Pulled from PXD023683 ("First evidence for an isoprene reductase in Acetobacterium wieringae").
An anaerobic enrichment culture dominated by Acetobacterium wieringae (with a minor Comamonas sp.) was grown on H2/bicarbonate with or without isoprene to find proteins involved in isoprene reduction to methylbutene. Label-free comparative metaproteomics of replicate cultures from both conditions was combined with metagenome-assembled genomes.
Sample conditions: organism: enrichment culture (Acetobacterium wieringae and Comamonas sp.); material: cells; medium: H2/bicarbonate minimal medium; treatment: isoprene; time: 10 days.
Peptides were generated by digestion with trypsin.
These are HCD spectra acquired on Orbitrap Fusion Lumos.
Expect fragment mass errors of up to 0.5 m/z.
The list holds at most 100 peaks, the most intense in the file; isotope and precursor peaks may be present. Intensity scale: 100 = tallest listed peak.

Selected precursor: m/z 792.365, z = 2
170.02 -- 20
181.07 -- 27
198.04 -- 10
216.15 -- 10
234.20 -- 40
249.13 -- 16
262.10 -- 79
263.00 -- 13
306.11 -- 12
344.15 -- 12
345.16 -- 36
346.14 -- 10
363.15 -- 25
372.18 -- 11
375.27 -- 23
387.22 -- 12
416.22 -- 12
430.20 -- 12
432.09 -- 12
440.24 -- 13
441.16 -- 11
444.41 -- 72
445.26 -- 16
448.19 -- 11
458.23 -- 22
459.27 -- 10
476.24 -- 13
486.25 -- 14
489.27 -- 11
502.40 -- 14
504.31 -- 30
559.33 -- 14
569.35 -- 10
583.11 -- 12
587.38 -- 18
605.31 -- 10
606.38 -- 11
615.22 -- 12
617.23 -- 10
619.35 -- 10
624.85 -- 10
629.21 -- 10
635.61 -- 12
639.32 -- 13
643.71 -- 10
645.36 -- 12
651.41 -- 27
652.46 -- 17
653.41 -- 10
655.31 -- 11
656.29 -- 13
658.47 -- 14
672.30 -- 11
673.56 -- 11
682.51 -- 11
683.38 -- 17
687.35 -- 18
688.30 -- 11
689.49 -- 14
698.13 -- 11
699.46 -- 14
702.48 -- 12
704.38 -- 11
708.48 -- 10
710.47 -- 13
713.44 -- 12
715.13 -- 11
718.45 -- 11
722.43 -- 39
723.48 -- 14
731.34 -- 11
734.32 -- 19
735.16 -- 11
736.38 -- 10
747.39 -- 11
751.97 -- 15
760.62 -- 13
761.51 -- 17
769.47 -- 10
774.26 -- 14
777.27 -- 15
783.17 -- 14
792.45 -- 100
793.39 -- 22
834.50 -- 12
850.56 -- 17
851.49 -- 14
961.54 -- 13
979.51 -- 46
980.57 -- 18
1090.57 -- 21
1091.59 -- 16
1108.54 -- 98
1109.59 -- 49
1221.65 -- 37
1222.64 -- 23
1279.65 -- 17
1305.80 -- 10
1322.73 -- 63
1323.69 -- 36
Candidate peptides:
  NM[Oxidation]TIEEQAFEIDK 0.99
Mods: oxidation on M2; Calculated monoisotopic mass: 1582.7185 Da; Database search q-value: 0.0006; Observed mass: 1582.715 Da; Residues whose order the peaks leave open: N1-M2, I11-K13
Fragment ions: 375.27 (y3), 504.31 (y4), 651.41 (y5), 722.43 (y6), 850.56 (y7), 979.51 (y8), 1108.54 (y9), 1221.65 (y10), 1322.73 (y11), 363.15 (b3), 476.24 (b4), 605.31 (b5), 734.32 (b6), 486.25 (y4-H2O), 704.38 (y6-H2O), 961.54 (y8-H2O), 1090.57 (y9-H2O), 345.16 (b3-H2O), 458.23 (b4-H2O), 587.38 (b5-H2O), 234.20 (a2), 448.19 (a4), 262.10 (b2 or y2), 723.48 (y6 13C), 735.16 (b6 13C), 980.57 (y8 13C), 1091.59 (y9-H2O 13C), 1109.59 (y9 13C), 1222.64 (y10 13C), 1323.69 (y11 13C)